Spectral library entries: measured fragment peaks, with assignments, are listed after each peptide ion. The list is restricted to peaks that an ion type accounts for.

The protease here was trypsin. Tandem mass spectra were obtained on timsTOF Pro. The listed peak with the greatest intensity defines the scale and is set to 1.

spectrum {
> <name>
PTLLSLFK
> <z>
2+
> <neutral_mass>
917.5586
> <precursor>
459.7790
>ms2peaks
m/z: 494.290, relInt: 1.000, annotation: y4
m/z: 821.502, relInt: 0.713, annotation: y7
m/z: 720.452, relInt: 0.354, annotation: y6
m/z: 607.375, relInt: 0.258, annotation: y5
m/z: 294.182, relInt: 0.189, annotation: y2
m/z: 348.186, relInt: 0.151, annotation: internal SLF
m/z: 312.193, relInt: 0.130, annotation: b3
m/z: 314.203, relInt: 0.129, annotation: internal LLS
m/z: 296.194, relInt: 0.113, annotation: internal LLS-H2O
m/z: 425.275, relInt: 0.072, annotation: b4
}
How sure: 0.95